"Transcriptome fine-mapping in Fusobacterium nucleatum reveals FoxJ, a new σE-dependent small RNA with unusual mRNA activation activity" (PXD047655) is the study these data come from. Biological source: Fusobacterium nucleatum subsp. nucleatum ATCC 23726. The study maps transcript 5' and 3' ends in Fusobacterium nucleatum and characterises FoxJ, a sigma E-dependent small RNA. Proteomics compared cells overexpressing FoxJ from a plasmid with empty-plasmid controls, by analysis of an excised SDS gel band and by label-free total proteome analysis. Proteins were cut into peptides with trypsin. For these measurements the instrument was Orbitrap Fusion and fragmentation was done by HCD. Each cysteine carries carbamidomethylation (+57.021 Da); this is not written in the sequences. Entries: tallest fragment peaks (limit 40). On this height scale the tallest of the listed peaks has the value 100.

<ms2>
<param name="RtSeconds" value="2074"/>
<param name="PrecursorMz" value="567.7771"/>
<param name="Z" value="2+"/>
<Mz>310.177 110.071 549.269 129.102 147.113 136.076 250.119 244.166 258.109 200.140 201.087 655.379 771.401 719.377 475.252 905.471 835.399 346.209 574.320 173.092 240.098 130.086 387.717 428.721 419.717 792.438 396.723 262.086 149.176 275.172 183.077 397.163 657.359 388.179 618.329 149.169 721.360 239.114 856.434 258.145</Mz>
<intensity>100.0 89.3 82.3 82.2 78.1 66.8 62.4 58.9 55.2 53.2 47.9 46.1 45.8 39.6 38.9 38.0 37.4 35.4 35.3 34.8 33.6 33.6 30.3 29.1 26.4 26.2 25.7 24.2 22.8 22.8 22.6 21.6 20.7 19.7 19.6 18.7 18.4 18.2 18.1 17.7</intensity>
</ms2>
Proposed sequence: EAVNM(+15.99)VEAGAK (prob. 99%)
Modifications: oxidation on M5
Elemental formula: C46H79N13O18S
Precursor error: +0.9 ppm
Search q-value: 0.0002
Protein: Polyribonucleotide nucleotidyltransferase (pnp, Q8RIA1)
Location: 188-198
Precursor neutral mass: 1133.540 Da
Peak annotations:
| m/z | ion |
|---|---|
| 129.10 | y_1-H2O |
| 130.09 | y_1-NH3 |
| 147.11 | y_1 |
| 173.09 | a_2 |
| 183.08 | b_2-H2O |
| 200.14 | y_2-H2O |
| 201.09 | b_2 |
| 240.10 | internal EAG-H2O |
| 258.11 | internal EAG |
| 258.15 | y_3-NH3 |
| 275.17 | y_3 |
| 346.21 | y_4 |
| 475.25 | y_5 |
| 574.32 | y_6 |
| 657.36 | y_7-CH4SO |
| 721.36 | y_7 |
| 771.40 | y_8-CH4SO |
| 835.40 | y_8 |